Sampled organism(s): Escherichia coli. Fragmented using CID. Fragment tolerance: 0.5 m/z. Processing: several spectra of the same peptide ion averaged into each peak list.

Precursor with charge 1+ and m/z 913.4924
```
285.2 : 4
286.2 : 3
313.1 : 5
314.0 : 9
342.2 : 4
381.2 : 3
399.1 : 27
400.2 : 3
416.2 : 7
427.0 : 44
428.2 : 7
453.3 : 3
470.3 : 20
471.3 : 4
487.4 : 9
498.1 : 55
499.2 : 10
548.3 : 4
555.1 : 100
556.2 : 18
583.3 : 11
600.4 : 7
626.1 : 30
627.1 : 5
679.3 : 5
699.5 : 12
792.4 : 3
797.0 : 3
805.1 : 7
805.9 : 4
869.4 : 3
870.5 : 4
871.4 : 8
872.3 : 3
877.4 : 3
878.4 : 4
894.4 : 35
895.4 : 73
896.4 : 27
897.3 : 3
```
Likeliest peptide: C(+39.99)AVIAGALR (near certain)
Modified residues: cyclised carbamidomethylation on C1 | Calculated mass: 912.4851 Da | Intensity explained: 72% | Bond coverage: 6 of 8 | From protein: Protoporphyrinogen IX dehydrogenase [quinone] (hemG, P0ACB4) | Location: 119-127 | Species: Escherichia coli | Stretches of unproven order: C1-A2, L8-R9
Ion assignments:
ion	m/z
b6	555.1
precursor-H2O	895.4
b5	498.1
b4	427.0
b7	626.1
a4 or y4-NH3	399.1
a5 or y5-NH3	470.3
b6 13C	556.2
y7	699.5
y6-NH3	583.3
b5 13C	499.2
b3	314.0
y5	487.4
b7 13C	627.1